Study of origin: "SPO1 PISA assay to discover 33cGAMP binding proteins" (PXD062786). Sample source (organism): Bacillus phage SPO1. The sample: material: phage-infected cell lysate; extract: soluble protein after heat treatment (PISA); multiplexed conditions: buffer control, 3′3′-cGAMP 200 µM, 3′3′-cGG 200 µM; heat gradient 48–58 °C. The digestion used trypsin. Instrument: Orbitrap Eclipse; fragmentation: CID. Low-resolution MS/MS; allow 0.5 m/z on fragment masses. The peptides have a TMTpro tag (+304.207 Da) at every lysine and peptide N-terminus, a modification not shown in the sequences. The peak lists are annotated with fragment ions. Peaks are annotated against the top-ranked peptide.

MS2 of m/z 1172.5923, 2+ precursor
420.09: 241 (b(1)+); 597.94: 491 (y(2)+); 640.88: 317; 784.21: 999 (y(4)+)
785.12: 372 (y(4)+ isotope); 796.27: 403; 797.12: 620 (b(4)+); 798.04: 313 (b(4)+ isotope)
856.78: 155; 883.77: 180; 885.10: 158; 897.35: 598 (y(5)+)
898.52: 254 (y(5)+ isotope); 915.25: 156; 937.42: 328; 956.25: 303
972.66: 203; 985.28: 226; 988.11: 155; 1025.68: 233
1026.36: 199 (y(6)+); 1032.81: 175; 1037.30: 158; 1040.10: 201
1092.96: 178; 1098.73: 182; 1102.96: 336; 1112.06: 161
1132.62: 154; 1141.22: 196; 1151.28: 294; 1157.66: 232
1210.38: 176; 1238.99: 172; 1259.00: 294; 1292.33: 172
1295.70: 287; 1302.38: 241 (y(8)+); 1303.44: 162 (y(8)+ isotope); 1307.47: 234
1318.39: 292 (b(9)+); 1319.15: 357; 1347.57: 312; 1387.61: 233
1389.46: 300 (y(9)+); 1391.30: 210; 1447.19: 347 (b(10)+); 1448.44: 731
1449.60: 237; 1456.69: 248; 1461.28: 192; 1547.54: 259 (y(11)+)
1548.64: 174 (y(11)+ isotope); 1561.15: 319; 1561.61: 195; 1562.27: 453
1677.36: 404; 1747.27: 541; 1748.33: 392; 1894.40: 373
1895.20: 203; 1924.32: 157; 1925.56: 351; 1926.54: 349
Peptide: DTFESASEFELGEFK
Estimated confidence: near certain
Modified residues: only the fixed ones
Formula: C94[13C]14H160N18[15N]4O35
Error: -2.9 ppm
Matched intensity: 32%
Neutral mass: 2343.170 Da